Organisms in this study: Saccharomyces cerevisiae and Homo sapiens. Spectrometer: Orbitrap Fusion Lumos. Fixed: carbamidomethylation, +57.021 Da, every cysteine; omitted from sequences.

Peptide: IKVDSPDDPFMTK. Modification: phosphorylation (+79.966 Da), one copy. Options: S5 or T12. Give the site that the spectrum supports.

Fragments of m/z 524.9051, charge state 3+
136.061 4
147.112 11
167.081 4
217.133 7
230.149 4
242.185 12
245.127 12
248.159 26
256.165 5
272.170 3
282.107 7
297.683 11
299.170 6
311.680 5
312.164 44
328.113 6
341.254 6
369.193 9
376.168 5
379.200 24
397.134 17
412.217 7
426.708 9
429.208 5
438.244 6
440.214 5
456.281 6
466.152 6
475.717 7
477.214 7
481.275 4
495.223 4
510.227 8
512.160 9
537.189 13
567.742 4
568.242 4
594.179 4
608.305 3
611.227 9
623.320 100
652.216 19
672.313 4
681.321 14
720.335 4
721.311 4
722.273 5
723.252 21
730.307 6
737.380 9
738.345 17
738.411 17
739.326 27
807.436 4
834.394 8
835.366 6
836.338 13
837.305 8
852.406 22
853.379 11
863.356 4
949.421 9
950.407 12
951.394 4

The signal assigned to y2 at 248.159 and y3 at 379.200 is compatible with S5 and not with T12. Localized to S5: IKVDS(ph)PDDPFMTK.

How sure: confident, 99%
Peak assignments: {"147.11": "y1", "217.13": "PF-CO internal", "230.15": "y2-H2O", "242.19": "b2", "245.13": "PF internal", "248.16": "y2", "311.68": "b6-H3PO4(2+)", "312.16": "y5(2+)", "328.11": "PDD internal", "341.25": "b3", "369.19": "b7-H3PO4(2+)", "376.17": "PFM internal", "379.20": "y3", "426.71": "b8-H3PO4(2+)", "456.28": "b4", "475.72": "y8(2+)", "477.21": "PFMT internal", "510.23": "y9-H3PO4(2+)", "567.74": "y10-H3PO4(2+)", "568.24": "y10-H3PO4(2+)+i", "623.32": "y5", "681.32": "y12-H3PO4(2+)", "720.34": "b6", "721.31": "y6-NH3", "730.31": "y12(2+)", "737.38": "b7-H3PO4", "738.35": "y6", "835.37": "b7", "836.34": "y7-NH3", "852.41": "b8-H3PO4", "853.38": "y7"}